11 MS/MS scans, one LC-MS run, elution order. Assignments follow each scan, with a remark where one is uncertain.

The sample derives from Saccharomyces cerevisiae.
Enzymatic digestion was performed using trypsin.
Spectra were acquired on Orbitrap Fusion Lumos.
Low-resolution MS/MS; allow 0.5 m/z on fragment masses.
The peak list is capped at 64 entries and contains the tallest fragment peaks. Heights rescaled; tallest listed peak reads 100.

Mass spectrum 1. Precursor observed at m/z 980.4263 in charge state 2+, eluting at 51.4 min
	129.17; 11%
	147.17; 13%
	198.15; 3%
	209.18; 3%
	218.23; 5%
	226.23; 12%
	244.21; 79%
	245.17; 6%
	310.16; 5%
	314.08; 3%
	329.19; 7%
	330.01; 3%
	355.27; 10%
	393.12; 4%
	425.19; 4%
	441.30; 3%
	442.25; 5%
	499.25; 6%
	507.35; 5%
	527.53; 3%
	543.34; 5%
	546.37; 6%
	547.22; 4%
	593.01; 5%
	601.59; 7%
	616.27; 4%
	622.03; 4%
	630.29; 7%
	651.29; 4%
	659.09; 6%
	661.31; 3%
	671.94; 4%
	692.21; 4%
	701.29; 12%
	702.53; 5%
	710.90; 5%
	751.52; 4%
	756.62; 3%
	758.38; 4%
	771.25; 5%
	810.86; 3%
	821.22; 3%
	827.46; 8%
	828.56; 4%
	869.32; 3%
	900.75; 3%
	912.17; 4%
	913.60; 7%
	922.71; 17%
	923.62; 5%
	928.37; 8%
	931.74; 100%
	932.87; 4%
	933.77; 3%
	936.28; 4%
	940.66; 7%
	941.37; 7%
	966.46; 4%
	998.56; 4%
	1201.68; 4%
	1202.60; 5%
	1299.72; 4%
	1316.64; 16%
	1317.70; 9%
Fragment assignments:
y1 +K: 147.17
y2 +P: 244.21
y5 +SSQ: 546.37
y6 +D: 661.31
y11: 1202.60
b3 +RGD: 329.19
b5 +IT: 543.34
b7 +SA: 701.29
b8 +G: 758.38
y2-H2O: 226.23
y3-NH3: 355.27
y4-H2O: 441.30
y15-H3PO4^2: 710.90
b4-NH3: 425.19
b9-H3PO4: 827.46
b10-H3PO4: 928.37
b13-H3PO4: 1201.68
b14-H3PO4: 1316.64
a1 or y1-H2O: 129.17
parent-H3PO4^2: 931.74
b9-H3PO4 M+1: 828.56
b14-H3PO4 M+1: 1317.70
Sequence: RGDITSAGS[Phospho]TSGEDSSQPK, 35%; or RGDITSAGST[Phospho]SGEDSSQPK, 35%; or RGDITSAGSTS[Phospho]GEDSSQPK, 25%
Positional isomers that this scan does not fully resolve.
Precursor neutral mass: 1958.838 Da

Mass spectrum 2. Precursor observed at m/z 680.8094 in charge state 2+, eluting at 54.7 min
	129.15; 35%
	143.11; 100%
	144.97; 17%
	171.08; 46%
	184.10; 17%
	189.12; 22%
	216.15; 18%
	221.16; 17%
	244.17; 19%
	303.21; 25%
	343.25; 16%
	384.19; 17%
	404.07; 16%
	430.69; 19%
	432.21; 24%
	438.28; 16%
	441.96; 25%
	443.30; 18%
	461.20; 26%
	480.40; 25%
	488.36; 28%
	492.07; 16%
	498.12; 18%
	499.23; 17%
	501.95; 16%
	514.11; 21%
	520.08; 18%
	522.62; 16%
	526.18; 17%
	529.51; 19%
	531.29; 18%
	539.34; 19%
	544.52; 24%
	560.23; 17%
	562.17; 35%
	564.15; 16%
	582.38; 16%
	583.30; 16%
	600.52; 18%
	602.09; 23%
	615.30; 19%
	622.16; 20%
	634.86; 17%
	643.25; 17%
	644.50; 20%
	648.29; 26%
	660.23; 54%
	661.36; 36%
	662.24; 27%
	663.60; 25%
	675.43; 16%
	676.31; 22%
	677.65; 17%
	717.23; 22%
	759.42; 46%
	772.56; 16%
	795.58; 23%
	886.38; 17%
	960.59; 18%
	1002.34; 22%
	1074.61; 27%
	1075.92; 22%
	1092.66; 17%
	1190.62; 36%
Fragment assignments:
y4: 488.36
y6 +TA: 660.23
y7 +V: 759.42
y9 +NE: 1002.34
y9^2: 501.95
y11 +TS: 1190.62
b2 +AV: 171.08
b6: 602.09
b10: 960.59
y1-H2O: 129.15
y2-H3PO4: 216.15
y3-H3PO4: 303.21
y3-NH3: 384.19
y5-H3PO4: 461.20
y6-H3PO4: 562.17
y6-NH3: 643.25
a2: 143.11
a3: 244.17
Sequence: AVTSNEVTASSS[Phospho]K, 70%; or AVTSNEVTASS[Phospho]SK, 20%; or AVTSNEVTAS[Phospho]SSK, 5%
Positional isomers that this scan does not fully resolve.
Precursor neutral mass: 1359.604 Da

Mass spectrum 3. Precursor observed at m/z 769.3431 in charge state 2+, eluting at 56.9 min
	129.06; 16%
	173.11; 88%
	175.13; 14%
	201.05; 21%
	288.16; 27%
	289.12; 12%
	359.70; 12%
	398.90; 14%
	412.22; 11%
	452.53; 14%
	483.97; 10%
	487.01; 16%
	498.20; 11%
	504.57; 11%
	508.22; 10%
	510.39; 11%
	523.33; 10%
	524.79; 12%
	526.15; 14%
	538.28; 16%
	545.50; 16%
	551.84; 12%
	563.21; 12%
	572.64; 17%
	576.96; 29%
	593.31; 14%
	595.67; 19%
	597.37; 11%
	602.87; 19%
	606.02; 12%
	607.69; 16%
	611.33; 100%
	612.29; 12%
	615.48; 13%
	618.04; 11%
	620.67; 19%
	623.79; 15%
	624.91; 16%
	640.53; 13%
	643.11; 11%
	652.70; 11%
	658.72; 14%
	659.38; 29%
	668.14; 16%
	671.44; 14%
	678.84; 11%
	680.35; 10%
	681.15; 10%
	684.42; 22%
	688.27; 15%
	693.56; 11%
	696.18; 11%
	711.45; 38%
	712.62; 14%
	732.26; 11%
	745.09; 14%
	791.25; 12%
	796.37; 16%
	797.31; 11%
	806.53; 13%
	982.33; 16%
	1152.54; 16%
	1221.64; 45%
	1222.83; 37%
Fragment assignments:
y1 +R: 175.13
y5: 659.38
y6 +H: 796.37
y6^2: 398.90
y8 +GE: 982.33
b2 +SL: 201.05
a2: 173.11
b3 or y2: 288.16
b11-H3PO4^2 or y10-H3PO4^2: 576.96
y10-H3PO4 or b11-H3PO4: 1152.54
Sequence: SLSST[Phospho]GEHNQELR, 45%; or SLSS[Phospho]TGEHNQELR, 40%; or SLS[Phospho]STGEHNQELR, 10%
Positional isomers that this scan does not fully resolve.
Precursor neutral mass: 1536.672 Da

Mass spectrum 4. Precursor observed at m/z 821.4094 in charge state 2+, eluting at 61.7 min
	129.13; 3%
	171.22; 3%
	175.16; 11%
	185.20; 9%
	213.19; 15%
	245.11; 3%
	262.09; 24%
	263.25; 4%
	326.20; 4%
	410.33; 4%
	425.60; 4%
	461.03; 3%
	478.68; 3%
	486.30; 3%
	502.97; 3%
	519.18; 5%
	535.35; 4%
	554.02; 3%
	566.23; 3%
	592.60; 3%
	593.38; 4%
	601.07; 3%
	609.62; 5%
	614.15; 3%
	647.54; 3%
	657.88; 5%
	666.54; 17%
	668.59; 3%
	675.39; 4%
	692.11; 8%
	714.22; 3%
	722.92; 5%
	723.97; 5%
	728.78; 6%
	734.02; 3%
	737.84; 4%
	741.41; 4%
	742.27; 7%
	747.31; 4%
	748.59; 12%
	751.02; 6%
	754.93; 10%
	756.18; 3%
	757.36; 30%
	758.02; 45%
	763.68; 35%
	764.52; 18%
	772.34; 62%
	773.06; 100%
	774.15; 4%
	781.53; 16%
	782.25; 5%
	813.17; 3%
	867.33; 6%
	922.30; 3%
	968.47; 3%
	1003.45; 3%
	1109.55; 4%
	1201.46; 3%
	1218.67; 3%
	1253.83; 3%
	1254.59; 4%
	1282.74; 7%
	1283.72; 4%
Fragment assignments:
y1 +R: 175.16
y2 +S: 262.09
y4 +QE: 519.18
y5 +R: 675.39
b2 +VL: 213.19
b3 +L: 326.20
y2-NH3: 245.11
y9-H3PO4: 1003.45
y11-H3PO4: 1218.67
y12-H3PO4^2: 666.54
y13-H3PO4^2: 722.92
b12-H3PO4: 1282.74
a2: 185.20
parent-H3PO4^2: 772.34
b12-H3PO4 M+1: 1283.72
Sequence: VLLNTT[Phospho]SSARQESR, 30%; or VLLNTTS[Phospho]SARQESR, 25%; or VLLNTTSS[Phospho]ARQESR, 20%; or VLLNT[Phospho]TSSARQESR, 20%
Positional isomers that this scan does not fully resolve.
Precursor neutral mass: 1640.804 Da

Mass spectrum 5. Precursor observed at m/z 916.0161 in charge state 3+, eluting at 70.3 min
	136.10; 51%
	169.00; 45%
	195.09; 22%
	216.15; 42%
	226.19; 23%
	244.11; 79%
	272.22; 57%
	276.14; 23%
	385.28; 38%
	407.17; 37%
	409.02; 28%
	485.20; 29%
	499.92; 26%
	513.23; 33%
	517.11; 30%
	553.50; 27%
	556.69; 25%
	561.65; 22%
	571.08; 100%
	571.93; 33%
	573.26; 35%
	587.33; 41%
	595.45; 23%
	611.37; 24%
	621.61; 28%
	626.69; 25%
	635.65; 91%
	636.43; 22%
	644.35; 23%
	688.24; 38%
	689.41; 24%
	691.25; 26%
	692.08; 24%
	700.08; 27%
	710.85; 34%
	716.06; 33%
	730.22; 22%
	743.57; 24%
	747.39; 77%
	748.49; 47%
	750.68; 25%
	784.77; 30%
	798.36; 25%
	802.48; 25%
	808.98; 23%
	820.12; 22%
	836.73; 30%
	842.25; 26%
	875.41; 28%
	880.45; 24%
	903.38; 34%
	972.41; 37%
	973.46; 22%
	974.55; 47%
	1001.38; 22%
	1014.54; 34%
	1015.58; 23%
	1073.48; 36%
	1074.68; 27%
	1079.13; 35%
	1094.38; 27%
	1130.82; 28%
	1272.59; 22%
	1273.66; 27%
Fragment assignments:
y2 +EK: 276.14
y8: 1001.38
y10^2 +TA: 587.33
b2 +NE: 244.11
b3 +Y: 407.17
b16^2: 730.22
y5-H3PO4: 573.26
y6-H3PO4: 688.24
y7-H3PO4: 802.48
y8-H3PO4: 903.38
y9-H3PO4: 974.55
y16-H3PO4^2: 820.12
b2-H2O: 226.19
b24-H3PO4^2: 1130.82
a2: 216.15
immonium Y: 136.10
Sequence: NEYGSGSGNGSGSGSC[Carbamidomethyl]DTATNDS[Phospho]DLEK, 95%
Calculated monoisotopic mass: 2744.9981 Da; Intensity explained: 27%; Bond coverage: 6 of 26; Precursor neutral mass: 2745.026 Da

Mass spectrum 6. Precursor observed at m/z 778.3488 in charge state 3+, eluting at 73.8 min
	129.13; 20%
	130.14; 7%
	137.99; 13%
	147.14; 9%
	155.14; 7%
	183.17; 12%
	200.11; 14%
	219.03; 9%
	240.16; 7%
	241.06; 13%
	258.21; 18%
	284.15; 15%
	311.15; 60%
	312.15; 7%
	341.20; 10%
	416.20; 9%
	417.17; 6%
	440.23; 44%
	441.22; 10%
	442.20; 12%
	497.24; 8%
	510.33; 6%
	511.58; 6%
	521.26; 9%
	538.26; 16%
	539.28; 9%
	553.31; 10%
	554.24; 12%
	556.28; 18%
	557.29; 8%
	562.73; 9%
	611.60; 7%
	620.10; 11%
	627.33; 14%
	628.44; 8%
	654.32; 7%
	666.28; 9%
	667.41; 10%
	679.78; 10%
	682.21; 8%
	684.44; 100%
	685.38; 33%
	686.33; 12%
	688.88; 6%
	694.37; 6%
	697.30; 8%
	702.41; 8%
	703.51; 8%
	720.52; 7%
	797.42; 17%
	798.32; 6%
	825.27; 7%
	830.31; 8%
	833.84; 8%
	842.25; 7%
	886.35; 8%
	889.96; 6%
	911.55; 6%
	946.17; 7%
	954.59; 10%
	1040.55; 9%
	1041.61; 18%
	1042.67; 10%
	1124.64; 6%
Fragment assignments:
y1 +K: 147.14
y2 +H: 284.15
y3 +G: 341.20
y4 +T: 442.20
y5 +N: 556.28
y6 +A: 627.33
y7 +G: 684.44
y8 +I: 797.42
y9 +N: 911.55
b2 +[Gln->pyro-Glu]-QA: 183.17
b3 +Q: 311.15
b4 +E: 440.23
b5 +L: 553.31
b6 +E: 682.21
b14^2: 825.27
y1-H2O: 129.13
y5-H2O: 538.26
y7-H2O: 666.28
y7-NH3: 667.41
a2: 155.14
b4 M+1: 441.22
y7 M+1: 685.38
y8 M+1: 798.32
Sequence: [Gln->pyro-Glu]-QAQELEKNES[Phospho]SDNIGANTGHK, 80%; or [Gln->pyro-Glu]-QAQELEKNESS[Phospho]DNIGANTGHK, 20%
Positional isomers that this scan does not fully resolve.
Precursor neutral mass: 2332.025 Da

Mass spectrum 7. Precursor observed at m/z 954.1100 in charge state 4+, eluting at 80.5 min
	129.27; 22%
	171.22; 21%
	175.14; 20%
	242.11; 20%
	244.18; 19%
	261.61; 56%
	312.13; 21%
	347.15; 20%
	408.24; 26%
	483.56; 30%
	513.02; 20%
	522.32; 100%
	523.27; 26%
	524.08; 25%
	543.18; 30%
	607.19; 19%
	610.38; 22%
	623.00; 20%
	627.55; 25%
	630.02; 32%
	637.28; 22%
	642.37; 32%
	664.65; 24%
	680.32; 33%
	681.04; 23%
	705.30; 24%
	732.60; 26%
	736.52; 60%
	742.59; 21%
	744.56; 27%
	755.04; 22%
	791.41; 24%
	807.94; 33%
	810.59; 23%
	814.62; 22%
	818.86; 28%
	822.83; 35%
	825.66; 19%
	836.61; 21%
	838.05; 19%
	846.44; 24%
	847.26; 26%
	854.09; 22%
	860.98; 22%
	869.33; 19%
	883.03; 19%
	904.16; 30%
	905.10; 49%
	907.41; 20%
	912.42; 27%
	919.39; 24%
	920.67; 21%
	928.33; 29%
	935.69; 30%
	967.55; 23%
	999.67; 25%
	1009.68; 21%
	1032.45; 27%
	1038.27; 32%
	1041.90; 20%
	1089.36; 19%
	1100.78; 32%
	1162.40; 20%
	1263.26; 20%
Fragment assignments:
y1 +R: 175.14
y4 +PLH: 522.32
y4^2: 261.61
y5 +D: 637.28
y6 +V: 736.52
y8^2 +DN: 483.56
y17^2: 935.69
y29^3: 1100.78
b24^3: 869.33
y3-NH3: 408.24
b20-H3PO4^2: 1038.27
b3 or y2: 312.13
y20^3 or b7: 744.56
y4 M+1: 523.27
Sequence: S[Phospho]GSTTDDDKGS[Phospho]DKEDVM[Oxidation]GDGSNDDDEDNVDPLHR, 10%; or SGS[Phospho]TTDDDKGS[Phospho]DKEDVM[Oxidation]GDGSNDDDEDNVDPLHR, 5%; or S[Phospho]GSTTDDDKGSDKEDVM[Oxidation]GDGS[Phospho]NDDDEDNVDPLHR, 5%; or SGS[Phospho]TTDDDKGSDKEDVM[Oxidation]GDGS[Phospho]NDDDEDNVDPLHR, 5%
Positional isomers that this scan does not fully resolve.
Precursor neutral mass: 3812.411 Da

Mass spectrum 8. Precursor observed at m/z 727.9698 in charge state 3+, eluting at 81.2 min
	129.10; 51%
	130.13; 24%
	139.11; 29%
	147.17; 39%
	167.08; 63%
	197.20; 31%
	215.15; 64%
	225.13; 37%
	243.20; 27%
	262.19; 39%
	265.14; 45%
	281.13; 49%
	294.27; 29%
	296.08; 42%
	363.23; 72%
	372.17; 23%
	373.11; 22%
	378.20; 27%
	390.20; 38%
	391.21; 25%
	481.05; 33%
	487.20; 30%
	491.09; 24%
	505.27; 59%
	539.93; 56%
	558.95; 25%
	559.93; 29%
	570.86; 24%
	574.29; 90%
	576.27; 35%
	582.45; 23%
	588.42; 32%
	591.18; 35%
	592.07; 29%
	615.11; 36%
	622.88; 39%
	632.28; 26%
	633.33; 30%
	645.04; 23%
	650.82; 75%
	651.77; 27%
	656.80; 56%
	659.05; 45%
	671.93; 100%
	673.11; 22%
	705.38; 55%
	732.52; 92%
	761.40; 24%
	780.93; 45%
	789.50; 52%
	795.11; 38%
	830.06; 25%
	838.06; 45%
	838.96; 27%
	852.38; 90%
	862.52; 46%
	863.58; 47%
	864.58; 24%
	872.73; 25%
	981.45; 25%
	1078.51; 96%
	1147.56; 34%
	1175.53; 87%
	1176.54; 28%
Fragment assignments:
y1 +K: 147.17
y2 +D: 262.19
y3 +Q: 390.20
y5 +NK: 632.28
y6 +E: 761.40
y7 +T: 862.52
b2 +EL: 243.20
y1-H2O: 129.10
y3-H2O: 372.17
a2: 215.15
y8-NH3^2 or y8-H2O^2: 487.20
y14-H3PO4^2 or y13^2: 838.06
Sequence: ELS[Phospho]PNFS[Phospho]QEQTENKQDK, 90%; or ELS[Phospho]PNFSQEQT[Phospho]ENKQDK, 10%
Positional isomers that this scan does not fully resolve.
Calculated monoisotopic mass: 2180.8664 Da; Intensity explained: 17%; Bond coverage: 7 of 16; Precursor neutral mass: 2180.888 Da

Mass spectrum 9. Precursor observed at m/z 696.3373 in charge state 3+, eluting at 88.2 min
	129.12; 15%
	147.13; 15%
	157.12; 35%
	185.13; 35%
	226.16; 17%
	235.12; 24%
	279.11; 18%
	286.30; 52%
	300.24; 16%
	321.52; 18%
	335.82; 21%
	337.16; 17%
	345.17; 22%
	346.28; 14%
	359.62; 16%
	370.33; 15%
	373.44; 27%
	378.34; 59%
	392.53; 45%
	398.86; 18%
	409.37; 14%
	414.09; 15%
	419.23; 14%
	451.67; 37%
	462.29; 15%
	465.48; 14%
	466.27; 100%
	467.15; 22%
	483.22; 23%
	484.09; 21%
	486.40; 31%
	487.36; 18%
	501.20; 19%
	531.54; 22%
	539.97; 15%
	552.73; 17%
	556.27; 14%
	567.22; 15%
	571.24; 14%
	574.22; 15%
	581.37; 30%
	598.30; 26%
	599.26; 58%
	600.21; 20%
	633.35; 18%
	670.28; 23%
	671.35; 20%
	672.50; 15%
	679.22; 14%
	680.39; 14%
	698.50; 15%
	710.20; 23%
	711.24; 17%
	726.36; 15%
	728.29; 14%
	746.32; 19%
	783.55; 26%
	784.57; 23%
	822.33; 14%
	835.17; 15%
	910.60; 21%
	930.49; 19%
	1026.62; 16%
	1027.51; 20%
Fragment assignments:
y1 +K: 147.13
y3 +PT: 345.17
y5 +SS[Phospho]: 599.26
y5^2: 300.24
y6 +E: 728.29
y14^2: 835.17
b2 +LA: 185.13
b4 +PH: 419.23
b5 +H: 556.27
b6 +N: 670.28
b6^2: 335.82
b7 +I: 783.55
b7^2: 392.53
b8 +F: 930.49
b9^2 +M: 531.54
b10^3 +A: 378.34
y1-H2O: 129.12
y5-H3PO4: 501.20
a2: 157.12
y5 M+1: 600.21
Sequence: LAPHHNIFMANLESS[Phospho]PTK, 85%; or LAPHHNIFMANLESSPT[Phospho]K, 5%; or LAPHHNIFMANLES[Phospho]SPTK, 5%
Positional isomers that this scan does not fully resolve.
Calculated monoisotopic mass: 2085.9707 Da; Intensity explained: 35%; Bond coverage: 12 of 17; Precursor neutral mass: 2085.990 Da

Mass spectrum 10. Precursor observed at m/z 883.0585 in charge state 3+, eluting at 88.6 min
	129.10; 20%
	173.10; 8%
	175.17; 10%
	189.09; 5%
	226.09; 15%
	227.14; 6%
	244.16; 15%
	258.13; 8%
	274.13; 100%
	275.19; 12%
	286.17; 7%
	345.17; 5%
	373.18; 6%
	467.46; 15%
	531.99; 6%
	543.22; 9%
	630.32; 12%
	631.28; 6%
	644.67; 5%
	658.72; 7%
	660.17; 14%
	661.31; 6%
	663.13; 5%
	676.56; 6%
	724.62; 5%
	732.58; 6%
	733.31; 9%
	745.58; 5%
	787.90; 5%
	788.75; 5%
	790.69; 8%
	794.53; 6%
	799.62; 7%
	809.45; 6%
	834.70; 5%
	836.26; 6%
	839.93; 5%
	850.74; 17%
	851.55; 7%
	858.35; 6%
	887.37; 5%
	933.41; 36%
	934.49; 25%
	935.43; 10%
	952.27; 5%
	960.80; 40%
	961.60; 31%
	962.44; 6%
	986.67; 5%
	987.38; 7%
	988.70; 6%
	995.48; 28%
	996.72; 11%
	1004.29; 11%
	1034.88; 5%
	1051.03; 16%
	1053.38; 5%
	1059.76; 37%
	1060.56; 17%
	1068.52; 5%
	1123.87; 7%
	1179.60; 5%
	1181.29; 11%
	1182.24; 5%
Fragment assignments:
y1 +R: 175.17
y2 +V: 274.13
y7: 836.26
y8 +P: 933.41
y8^2: 467.46
y10 +FV: 1179.60
y16^2: 960.80
b2 +ST: 189.09
b9: 1068.52
y18-H3PO4^2: 1059.76
y20-H3PO4^2: 1181.29
b6-H3PO4: 630.32
b5-H2O or b10-H3PO4^2: 543.22
y12^2 or y18-H2O^3: 733.31
parent-H3PO4^3: 850.74
b6-H3PO4 M+1: 631.28
y8 M+1: 934.49
Sequence: STDKES[Phospho]PNEDREFVPC[Carbamidomethyl]SSLDVR, 90%; or S[Phospho]TDKESPNEDREFVPC[Carbamidomethyl]SSLDVR, 5%
Positional isomers that this scan does not fully resolve.
Calculated monoisotopic mass: 2646.1269 Da; Intensity explained: 46%; Bond coverage: 8 of 21; Precursor neutral mass: 2646.154 Da

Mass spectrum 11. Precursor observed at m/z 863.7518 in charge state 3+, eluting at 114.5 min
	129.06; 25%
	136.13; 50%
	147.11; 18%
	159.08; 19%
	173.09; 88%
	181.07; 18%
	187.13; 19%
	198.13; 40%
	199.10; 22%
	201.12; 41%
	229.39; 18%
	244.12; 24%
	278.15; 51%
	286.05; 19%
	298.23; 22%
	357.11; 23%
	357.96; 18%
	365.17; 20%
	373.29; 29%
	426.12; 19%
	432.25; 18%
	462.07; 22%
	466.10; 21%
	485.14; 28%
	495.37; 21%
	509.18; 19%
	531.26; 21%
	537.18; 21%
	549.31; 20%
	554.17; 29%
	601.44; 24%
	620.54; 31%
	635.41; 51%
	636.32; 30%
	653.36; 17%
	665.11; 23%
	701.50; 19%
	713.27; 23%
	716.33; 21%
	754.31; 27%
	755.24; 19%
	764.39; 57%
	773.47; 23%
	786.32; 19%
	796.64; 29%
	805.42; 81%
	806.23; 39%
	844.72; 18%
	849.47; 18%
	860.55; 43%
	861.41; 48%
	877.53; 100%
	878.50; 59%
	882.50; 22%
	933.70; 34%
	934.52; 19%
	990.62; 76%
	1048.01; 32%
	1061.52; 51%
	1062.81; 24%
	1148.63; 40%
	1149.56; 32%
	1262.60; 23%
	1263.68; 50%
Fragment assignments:
y1 +K: 147.11
y5: 635.41
y6 +E: 764.39
y7 +I: 877.53
y8 +I: 990.62
y9 +A: 1061.52
y10 +S: 1148.63
y11 +N: 1262.60
y14^2 +PSY: 805.42
y17^2 +GAQ: 933.70
y19^2 +PM: 1048.01
b2 +TV: 201.12
y1-H2O: 129.06
y3-H2O: 432.25
b8-H3PO4: 754.31
b9-H3PO4: 882.50
a2: 173.09
immonium Y: 136.13
y7 M+1: 878.50
y10 M+1: 1149.56
Sequence: TVQS[Phospho]PMGAQPSYNSAIIENAFRK, 98%
Calculated monoisotopic mass: 2588.2094 Da; Intensity explained: 46%; Bond coverage: 12 of 22; Precursor neutral mass: 2588.234 Da